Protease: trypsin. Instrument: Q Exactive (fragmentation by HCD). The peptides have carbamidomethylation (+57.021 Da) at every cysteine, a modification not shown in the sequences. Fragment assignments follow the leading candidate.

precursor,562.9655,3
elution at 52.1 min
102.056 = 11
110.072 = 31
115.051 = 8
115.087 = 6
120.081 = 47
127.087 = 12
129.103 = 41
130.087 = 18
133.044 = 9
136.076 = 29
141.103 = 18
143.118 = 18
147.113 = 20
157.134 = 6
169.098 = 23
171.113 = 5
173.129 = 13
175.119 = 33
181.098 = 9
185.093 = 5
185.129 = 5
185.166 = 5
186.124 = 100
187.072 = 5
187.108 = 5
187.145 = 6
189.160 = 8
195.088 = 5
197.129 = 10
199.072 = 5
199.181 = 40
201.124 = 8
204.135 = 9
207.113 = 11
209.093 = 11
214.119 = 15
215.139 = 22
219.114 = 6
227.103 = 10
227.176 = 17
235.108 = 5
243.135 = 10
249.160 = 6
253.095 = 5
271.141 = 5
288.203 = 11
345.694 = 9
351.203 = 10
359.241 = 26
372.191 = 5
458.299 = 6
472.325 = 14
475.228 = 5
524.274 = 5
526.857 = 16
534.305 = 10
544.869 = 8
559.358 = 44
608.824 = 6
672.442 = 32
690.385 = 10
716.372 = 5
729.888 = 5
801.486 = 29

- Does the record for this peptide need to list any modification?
  Yes, it bears a diglycine remnant of ubiquitin on K7.

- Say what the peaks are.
  y_1 +R 175.12 | y_2 +I 288.20 | y_3 +A 359.24 | y_4 +I 472.33 | y_5 +S 559.36 | y_6 +L 672.44 | y_7 +E 801.49 | b_2 +NV 214.12 | a_2 186.12 | immonium E 102.06

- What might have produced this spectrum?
  NVDSNNK[GG]ELSIAIR
Chance of being right: 99%
Next best: none

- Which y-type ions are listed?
  y1, y2, y3, y4, y5, y6 and y7.

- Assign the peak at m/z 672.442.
  mz=672.442; ion=y_6; description=the last 6 residues (LSIAIR), charge 1+

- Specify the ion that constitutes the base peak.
  The ion a_2 accounts for m/z 186.124: the first 2 residues (NV), charge 1+, minus CO.